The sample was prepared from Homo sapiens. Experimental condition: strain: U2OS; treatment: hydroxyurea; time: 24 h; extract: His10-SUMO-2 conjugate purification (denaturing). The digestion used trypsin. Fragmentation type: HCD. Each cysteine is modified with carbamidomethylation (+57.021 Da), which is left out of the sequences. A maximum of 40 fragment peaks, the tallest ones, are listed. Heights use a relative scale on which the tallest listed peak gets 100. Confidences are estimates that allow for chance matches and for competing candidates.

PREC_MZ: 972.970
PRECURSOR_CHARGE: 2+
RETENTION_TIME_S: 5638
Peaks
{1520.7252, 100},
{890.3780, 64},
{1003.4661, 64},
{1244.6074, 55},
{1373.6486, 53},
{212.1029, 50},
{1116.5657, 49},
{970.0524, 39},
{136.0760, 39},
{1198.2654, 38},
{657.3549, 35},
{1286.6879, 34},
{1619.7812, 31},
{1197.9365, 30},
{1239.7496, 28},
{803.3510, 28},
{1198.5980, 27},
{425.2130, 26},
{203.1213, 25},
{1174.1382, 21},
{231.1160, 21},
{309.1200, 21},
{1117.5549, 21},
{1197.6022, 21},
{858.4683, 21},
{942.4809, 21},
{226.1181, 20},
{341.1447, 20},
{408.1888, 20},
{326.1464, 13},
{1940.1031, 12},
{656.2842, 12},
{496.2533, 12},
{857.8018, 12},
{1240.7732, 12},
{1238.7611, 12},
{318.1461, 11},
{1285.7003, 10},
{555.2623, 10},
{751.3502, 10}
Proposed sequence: NPNVFEQLLSFCYTGR, 0.99
Modifications: only the fixed ones
Formula: C87H129N23O26S
Theoretical neutral mass: 1943.9200 Da
Matched intensity: 58%
From protein: Zinc finger and BTB domain-containing protein 34 (ZBTB34, Q8NCN2)
Measured neutral mass: 1943.925 Da
Annotation: 136.0760: imm Y | 212.1029: b2 | 309.1200: b3-NH3 | 326.1464: b3 | 408.1888: b4-NH3 | 425.2130: b4 | 496.2533: y4 | 555.2623: b5-NH3 | 656.2842: y5 | 803.3510: y6 | 890.3780: y7 | 942.4809: b8 | 1003.4661: y8 | 1116.5657: y9 | 1244.6074: y10 | 1373.6486: y11 | 1520.7252: y12 | 1619.7812: y13